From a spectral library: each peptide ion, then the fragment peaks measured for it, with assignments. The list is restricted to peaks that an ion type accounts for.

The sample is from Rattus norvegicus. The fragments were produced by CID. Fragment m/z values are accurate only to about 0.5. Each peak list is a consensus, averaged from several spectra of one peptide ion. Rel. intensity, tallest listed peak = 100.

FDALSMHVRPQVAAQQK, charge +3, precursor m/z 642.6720
263.10  7.6 = b2, 334.10  9.5 = b3, 494.10  9.5 = y13+++, 513.30  19.9 = y9++, 532.00  11.9 = y14+++, 555.70  100.0 = y15+++,
563.00  22.3 = y10++, 594.00  15.6 = y16+++ or b16+++, 631.50  24.6 = y11++, 633.30  13.2 = b11-NH3++ or b11-H2O++, 697.10  24.3 = y12++, 740.60  93.2 = y13++,
796.70  21.0 = y14++, 802.40  3.7 = b7, 832.70  30.3 = y15++, 869.40  5.9 = y8, 890.30  11.0 = y16++ or b16++, 901.40  5.4 = b8
Confidence in the match: very high

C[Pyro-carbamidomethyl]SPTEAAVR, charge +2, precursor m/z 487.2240
175.10  39.4 = y1, 274.20  87.2 = y2, 310.20  2.3 = b3-H2O, 345.20  70.9 = y3, 363.40  21.7 = y7-H2O++, 372.40  100.0 = y7++,
399.20  6.0 = y4-NH3, 400.20  1.6 = y4-NH3 iso1, 411.20  2.6 = b4-H2O, 416.30  89.1 = y4, 417.30  14.2 = y4 iso1, 429.10  9.9 = b4,
430.20  2.1 = b4 iso1, 478.40  84.9 = p-H2O++, 540.10  35.4 = b5-H2O, 541.10  8.0 = b5-H2O iso1, 545.30  11.4 = y5, 546.40  2.4 = y5 iso1,
558.10  36.1 = b5, 559.10  6.9 = b5 iso1, 611.20  5.4 = b6-H2O, 612.20  1.6 = b6-H2O iso1, 629.10  52.8 = b6, 630.10  12.3 = b6 iso1,
646.40  4.3 = y6, 682.20  2.6 = b7-H2O, 700.10  84.2 = b7, 701.20  21.5 = b7 iso1, 781.30  2.2 = b8-H2O
Confidence in the match: very high

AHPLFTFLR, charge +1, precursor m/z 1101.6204
419.40  7.3 = b4, 536.40  7.4 = y4, 566.40  25.5 = b5, 649.40  22.7 = b6-H2O, 650.40  8.0 = b6-H2O iso1, 667.50  22.8 = b6,
683.40  10.6 = y5, 786.50  13.3 = a7, 796.40  54.1 = b7-H2O or y6, 814.50  48.7 = b7, 815.50  20.4 = b7 iso1, 875.60  8.3 = y7-H2O,
876.70  45.0 = y7-NH3, 877.70  17.7 = y7-NH3 iso1, 893.60  43.9 = y7, 894.60  14.9 = y7 iso1, 899.60  26.0 = a8, 909.60  35.6 = b8-H2O,
910.60  12.6 = b8-H2O iso1, 927.50  100.0 = b8, 928.40  30.9 = b8 iso1, 1083.60  97.0 = p-H2O, 1084.70  99.1 = p-NH3
Confidence in the match: very high

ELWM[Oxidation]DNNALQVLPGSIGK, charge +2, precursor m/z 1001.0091
540.20  11.1 = y6-H2O, 558.30  100.0 = y6, 559.30  23.5 = y6 iso1, 653.30  2.9 = y7-H2O, 671.40  50.5 = y7, 672.50  13.5 = y7 iso1,
770.50  10.7 = y8, 771.40  4.3 = y8 iso1, 880.30  14.0 = y16++ or y9-H2O, 898.40  16.0 = y9, 899.40  6.3 = y9 iso1, 901.40  4.3 = b7-H2O,
972.30  10.4 = b8-H2O, 973.20  11.5 = b8-NH3, 974.30  5.6 = b8-NH3 iso1, 1082.50  5.0 = y11, 1086.30  9.6 = b9-NH3, 1087.40  4.7 = b9-NH3 iso1,
1103.30  3.2 = b9, 1213.50  2.7 = b10-H2O, 1312.60  22.5 = b11-H2O, 1313.60  25.8 = b11-NH3, 1314.40  13.9 = b11-NH3 iso1, 1330.40  15.5 = b11,
1331.40  11.8 = b11 iso1, 1425.60  17.7 = y14 or b12-H2O, 1443.40  41.9 = b12, 1444.40  37.8 = b12 iso1, 1684.70  3.5 = b15, 1779.70  3.1 = b16-H2O,
1797.60  4.7 = b16
Confidence in the match: very high

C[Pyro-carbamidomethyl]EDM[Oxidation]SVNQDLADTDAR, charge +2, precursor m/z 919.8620
361.20  6.4 = y3, 462.30  9.8 = y4, 535.10  19.9 = b4, 577.30  34.4 = y5, 604.10  8.7 = b5-H2O, 630.30  7.2 = y6-H2O,
648.40  33.3 = y6, 649.40  6.6 = y6 iso1, 703.10  57.3 = b6-H2O, 704.10  9.8 = b6-H2O iso1, 721.00  16.0 = b6, 761.30  9.0 = y7,
783.90  5.3 = y14++, 876.40  22.0 = y8, 877.30  5.8 = y8 iso1, 963.30  16.8 = b8, 1004.40  10.8 = y9, 1060.30  5.2 = b9-H2O,
1078.20  10.1 = b9, 1100.30  10.3 = y10-H2O, 1101.50  8.9 = y10-H2O iso1, 1118.40  100.0 = y10, 1119.50  27.9 = y10 iso1, 1173.20  6.9 = b10-H2O,
1191.20  25.3 = b10, 1192.20  9.8 = b10 iso1, 1217.40  8.8 = y11, 1262.30  29.2 = b11, 1263.30  12.0 = b11 iso1, 1304.50  10.3 = y12,
1377.20  7.2 = b12, 1478.20  13.5 = b13, 1664.30  5.5 = b15
Confidence in the match: very high